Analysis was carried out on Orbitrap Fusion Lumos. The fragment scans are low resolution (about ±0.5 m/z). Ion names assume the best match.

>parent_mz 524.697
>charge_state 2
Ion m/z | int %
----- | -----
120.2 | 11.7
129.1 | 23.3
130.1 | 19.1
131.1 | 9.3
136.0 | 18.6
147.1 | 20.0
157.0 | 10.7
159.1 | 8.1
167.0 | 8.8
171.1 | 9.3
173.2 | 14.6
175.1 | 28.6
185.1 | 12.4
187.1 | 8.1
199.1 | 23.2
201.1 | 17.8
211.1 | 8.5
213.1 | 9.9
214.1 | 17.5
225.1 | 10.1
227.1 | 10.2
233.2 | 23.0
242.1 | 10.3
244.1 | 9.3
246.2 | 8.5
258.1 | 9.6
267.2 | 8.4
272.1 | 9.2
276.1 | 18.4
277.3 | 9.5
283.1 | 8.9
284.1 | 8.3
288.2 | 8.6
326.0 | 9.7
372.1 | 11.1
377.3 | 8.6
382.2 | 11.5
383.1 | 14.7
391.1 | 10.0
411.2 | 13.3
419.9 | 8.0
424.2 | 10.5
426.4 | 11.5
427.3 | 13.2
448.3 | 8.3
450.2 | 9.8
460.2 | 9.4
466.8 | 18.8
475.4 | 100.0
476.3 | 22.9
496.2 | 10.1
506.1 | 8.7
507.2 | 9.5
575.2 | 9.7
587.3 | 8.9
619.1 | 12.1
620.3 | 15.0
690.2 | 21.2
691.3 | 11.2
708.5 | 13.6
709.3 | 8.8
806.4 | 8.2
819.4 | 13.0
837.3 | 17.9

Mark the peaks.
147.1,y(1) +K
276.1,y(2) +E
391.1,y(3) +D
129.1,y(1)-H2O
460.2,y(4)-H3PO4
575.2,y(5)-H3PO4
690.2,y(6)-H3PO4
837.3,y(7)-H3PO4
233.2,a(2)
475.4,precursor-H3PO4^2+
120.2,imm(F)
691.3,y(6)-H3PO4 13C

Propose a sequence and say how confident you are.
LFDDS[+79.9663]DEK, 99%

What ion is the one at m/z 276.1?
The signal at m/z 276.1 is annotated y(2): the last 2 residues (EK), charge 1+.

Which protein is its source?
17S U2 SnRNP complex component HTATSF1 (Htatsf1, Q8BGC0), residues 675 to 682.

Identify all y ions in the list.
y1, y2 and y3.

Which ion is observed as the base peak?
What appears at m/z 475.4 is precursor-H3PO4^2+, namely the whole peptide after loss of phosphoric acid.